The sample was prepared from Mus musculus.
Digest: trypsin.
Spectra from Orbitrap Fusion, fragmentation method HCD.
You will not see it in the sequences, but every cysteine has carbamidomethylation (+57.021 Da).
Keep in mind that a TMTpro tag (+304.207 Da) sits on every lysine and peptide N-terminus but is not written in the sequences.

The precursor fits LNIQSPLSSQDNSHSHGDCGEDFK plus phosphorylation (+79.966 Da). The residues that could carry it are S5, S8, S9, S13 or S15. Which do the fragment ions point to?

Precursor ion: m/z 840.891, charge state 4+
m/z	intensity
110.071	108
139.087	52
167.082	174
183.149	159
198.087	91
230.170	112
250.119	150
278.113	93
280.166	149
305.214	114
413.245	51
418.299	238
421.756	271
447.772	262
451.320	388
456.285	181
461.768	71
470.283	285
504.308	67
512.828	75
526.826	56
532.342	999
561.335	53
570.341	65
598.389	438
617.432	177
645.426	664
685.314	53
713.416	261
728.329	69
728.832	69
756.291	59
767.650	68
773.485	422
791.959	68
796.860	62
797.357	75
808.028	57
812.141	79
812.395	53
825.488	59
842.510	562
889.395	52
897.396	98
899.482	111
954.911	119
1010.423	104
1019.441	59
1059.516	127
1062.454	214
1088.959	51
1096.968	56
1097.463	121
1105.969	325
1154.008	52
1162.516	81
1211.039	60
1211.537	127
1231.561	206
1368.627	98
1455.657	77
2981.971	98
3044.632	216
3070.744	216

Ion evidence (y17^2 at 1105.969 and y18^2 at 1162.516) fits S5, not S8. A modification at S5 accounts for y16^2 at 1062.454, y17^2 at 1105.969 and y18^2 at 1162.516, whereas one at S9 does not. The site that agrees with y14^2 at 954.911, y16^2 at 1062.454 and y17^2 at 1105.969 is S5 and not S13. The site is S5, that is, LNIQS[Phospho]PLSSQDNSHSHGDCGEDFK.

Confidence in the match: confident
Peak annotations: immonium H (110.071), tag ion (305.214), b1 (418.299), y1 (451.320), b2 (532.342), y2 (598.389), a3 (617.432), b3 (645.426), y3 (713.416), y10^2 (728.329), y10^2 M+1 (728.832), b4 (773.485), y11^2 (796.860), y11^2 M+1 (797.357), b5-H3PO4 (842.510), y13^2 (897.396), y5 (899.482), y14^2 (954.911), y15-NH3^2 (1010.423), y6 (1059.516), y16^2 (1062.454), y17-H2O^2 (1096.968), y17-NH3^2 (1097.463), y17^2 (1105.969), y18-NH3^2 (1154.008), y18^2 (1162.516), y19^2 (1211.039), y19^2 M+1 (1211.537), y8 (1231.561), y9 (1368.627), y10 (1455.657)